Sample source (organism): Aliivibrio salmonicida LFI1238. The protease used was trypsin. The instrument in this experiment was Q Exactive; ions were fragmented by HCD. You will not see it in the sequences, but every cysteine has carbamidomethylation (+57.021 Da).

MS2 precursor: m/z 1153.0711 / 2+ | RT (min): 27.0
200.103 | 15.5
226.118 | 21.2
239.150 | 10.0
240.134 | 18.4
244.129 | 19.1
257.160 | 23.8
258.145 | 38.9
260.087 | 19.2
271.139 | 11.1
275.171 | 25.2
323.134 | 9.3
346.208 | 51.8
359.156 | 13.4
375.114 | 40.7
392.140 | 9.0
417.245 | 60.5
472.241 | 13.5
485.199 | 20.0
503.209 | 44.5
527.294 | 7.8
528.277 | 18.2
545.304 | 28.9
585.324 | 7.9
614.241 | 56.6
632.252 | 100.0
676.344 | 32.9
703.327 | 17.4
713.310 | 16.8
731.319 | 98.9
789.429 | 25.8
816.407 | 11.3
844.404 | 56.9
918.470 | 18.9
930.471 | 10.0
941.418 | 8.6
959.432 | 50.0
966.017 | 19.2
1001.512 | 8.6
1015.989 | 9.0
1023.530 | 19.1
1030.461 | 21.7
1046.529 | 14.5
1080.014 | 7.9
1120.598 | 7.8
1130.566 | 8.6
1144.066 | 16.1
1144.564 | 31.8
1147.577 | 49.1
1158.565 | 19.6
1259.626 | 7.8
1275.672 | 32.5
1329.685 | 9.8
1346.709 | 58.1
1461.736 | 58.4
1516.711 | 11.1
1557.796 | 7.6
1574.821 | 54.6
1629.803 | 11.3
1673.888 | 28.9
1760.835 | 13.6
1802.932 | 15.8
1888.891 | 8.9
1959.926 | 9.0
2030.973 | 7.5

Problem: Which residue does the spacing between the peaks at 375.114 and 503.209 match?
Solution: Peak-to-peak difference 128.095; matches lysine (K), residue mass 128.095.

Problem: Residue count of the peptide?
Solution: Residue count: 21.

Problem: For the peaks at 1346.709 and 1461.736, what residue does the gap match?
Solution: A residue mass of 115.027, that of aspartate (D), matches the observed gap of 115.027.

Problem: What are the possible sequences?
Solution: SGDDKEVIDAKTQELMQAAQK (0.99)

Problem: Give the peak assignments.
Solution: 200.103: int. QA, 244.129: int. DK, 257.160: y2-H2O, 258.145: y2-NH3, 260.087: b3, 271.139: int. QAA, 275.171: y2, 346.208: y3, 359.156: int. DDK, 375.114: b4, 417.245: y4, 472.241: int. DKEV, 485.199: b5-H2O, 503.209: b5, 528.277: y5-NH3, 545.304: y5, 614.241: b6-H2O, 632.252: b6, 676.344: y6, 703.327: a7, 713.310: b7-H2O, 731.319: b7, 789.429: y7, 816.407: a8, 844.404: b8, 918.470: y8, 941.418: b9-H2O, 959.432: b9, 966.017: y17++, 1015.989: b19++, 1023.530: y18++, 1030.461: b10, 1046.529: y9, 1080.014: b20++, 1130.566: a11, 1144.066: parent-H2O++, 1144.564: parent-NH3++, 1147.577: y10, 1158.565: b11, 1275.672: y11, 1329.685: y12-NH3, 1346.709: y12, 1461.736: y13, 1516.711: b14, 1557.796: y14-NH3, 1574.821: y14, 1629.803: b15, 1673.888: y15, 1760.835: b16, 1802.932: y16, 1888.891: b17, 1959.926: b18, 2030.973: b19